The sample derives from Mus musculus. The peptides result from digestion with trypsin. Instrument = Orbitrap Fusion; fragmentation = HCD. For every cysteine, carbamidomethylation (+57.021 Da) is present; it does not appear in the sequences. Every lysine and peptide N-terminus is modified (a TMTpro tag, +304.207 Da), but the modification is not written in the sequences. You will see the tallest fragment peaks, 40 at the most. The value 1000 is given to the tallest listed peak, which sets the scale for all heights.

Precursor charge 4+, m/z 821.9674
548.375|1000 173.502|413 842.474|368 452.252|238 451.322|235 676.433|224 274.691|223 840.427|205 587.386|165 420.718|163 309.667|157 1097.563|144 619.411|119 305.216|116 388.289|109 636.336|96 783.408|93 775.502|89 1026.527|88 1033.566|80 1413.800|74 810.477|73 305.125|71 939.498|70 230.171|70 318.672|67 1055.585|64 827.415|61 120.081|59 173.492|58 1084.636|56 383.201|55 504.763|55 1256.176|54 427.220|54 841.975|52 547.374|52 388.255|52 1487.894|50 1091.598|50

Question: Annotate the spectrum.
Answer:
ion	m/z
y1 +K	451.322
y2 +P	548.375
y2^2	274.691
y3 +A	619.411
y4 +G	676.433
y5 +V	775.502
y5^2	388.255
b1 +M(+15.99)	452.252
b3 +PS	636.336
b4 +F	783.408
b5 +G	840.427
b6 +V	939.498
b7 +S	1026.527
b8 +A	1097.563
b11^2 +PGK	842.474
b15^2	1055.585
b8-64	1033.566
internal-PSLE	427.220
internal-PGK	587.386
immonium F	120.081
whole tag	305.216

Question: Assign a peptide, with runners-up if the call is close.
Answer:
- M(+15.99)PSFGVSAPGKPSLEASLEVGAPK 0.99